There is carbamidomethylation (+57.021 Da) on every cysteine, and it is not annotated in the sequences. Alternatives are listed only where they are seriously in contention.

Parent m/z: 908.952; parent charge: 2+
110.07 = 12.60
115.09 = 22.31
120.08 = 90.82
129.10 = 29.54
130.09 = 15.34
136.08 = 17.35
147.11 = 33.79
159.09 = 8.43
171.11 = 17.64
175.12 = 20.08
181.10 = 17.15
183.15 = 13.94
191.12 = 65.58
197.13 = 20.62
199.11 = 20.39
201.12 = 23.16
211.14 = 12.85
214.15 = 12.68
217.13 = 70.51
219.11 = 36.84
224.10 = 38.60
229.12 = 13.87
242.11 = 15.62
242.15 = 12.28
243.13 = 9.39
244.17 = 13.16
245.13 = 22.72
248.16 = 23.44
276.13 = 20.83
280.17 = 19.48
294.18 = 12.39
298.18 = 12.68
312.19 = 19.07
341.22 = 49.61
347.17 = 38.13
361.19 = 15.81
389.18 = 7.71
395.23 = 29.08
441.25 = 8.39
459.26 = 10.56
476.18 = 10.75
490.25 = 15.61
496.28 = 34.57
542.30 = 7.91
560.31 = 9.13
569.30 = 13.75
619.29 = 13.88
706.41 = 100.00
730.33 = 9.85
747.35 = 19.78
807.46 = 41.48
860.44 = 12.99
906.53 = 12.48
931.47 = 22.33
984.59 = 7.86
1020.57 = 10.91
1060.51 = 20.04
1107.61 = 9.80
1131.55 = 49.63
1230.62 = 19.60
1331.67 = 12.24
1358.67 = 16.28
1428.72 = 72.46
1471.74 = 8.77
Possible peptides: {"GSPFPTVAEAIQEDLDK": 0.99}
Chemical formula: C80H125N19O29; Calculated mass: 1815.8891 Da; Share of listed intensity explained: 37%; Residues the ladder does not order: G1-P3, D14-D16
Annotation:
m/z 120.08: immonium F
m/z 129.10: y1-H2O
m/z 130.09: y1-NH3
m/z 147.11: y1
m/z 224.10: b3-H2O
m/z 242.11: b3
m/z 280.17: PTV-H2O internal
m/z 298.18: PTV internal
m/z 361.19: a4
m/z 389.18: b4
m/z 490.25: y4
m/z 569.30: PTVAEA internal
m/z 619.29: y5
m/z 730.33: y6-NH3
m/z 747.35: y6
m/z 860.44: y7
m/z 931.47: y8
m/z 1060.51: y9
m/z 1131.55: y10
m/z 1230.62: y11
m/z 1331.67: y12
m/z 1428.72: y13

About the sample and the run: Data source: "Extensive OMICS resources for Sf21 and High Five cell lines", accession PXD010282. The study's record names Spodoptera frugiperda and Trichoplusia ni. Recorded for this sample: strain: Sf21; material: cells; extract: tryptic peptides, high pH reversed-phase prefractionated; method: MaxQuant Andromeda peak list, HCD FTMS. The digest was prepared with trypsin. Note that fragments of known charge are reported as if singly charged.